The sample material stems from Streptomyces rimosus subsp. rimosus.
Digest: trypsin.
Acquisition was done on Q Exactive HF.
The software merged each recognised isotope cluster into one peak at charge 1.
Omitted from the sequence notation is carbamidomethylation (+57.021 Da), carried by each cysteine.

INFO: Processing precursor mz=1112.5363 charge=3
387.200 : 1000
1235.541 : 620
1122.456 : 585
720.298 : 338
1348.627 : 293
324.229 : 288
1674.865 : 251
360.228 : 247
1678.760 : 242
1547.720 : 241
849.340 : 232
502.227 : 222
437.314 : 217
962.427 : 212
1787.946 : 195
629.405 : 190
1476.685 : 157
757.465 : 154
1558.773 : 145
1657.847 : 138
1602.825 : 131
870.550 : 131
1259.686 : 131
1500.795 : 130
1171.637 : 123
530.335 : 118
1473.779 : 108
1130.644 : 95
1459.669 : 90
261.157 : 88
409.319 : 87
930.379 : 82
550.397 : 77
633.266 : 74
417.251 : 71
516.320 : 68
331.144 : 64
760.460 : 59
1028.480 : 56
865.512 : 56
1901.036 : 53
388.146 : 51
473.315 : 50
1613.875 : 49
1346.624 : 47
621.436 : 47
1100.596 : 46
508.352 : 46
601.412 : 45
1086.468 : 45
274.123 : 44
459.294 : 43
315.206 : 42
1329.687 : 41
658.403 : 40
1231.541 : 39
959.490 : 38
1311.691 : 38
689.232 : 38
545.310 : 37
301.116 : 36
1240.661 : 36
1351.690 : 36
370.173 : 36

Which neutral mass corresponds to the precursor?
The calculation (m/z − 1.00728) × 3 returns 3334.587 Da.

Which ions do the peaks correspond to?
387.200,y3 +PDR
502.227,y4 +D
633.266,y5 +M
720.298,y6 +S
849.340,y7 +E
962.427,y8 +L
1122.456,y9 +C
1235.541,y10 +L
1348.627,y11 +L
1476.685,y12 +Q
1547.720,y13 +A
1678.760,y14 +M
360.228,b3 +VIF
473.315,b4 +L
530.335,b5 +G
629.405,b6 +V
757.465,b7 +Q
870.550,b8 +I
1100.596,b10 +DD
1171.637,b11 +A
1558.773,b15
1657.847,b16 +V
370.173,y3-NH3
1459.669,y12-NH3
1240.661,b12-H2O
1311.691,b13-H2O
601.412,a6
274.123,internal LC
301.116,internal AND
331.144,internal MAQ
388.146,internal SAND
417.251,internal FLGV

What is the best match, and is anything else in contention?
{"VIFLGVQIDDASANDVMAQLLCLESMDPDR": "99%"}

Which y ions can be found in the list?
y3, y4, y5, y6, y7, y8, y9, y10, y11, y12, y13 and y14.

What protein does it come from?
ATP-dependent Clp protease proteolytic subunit (clpP2, A0ABY3Z684), residues 56 to 85.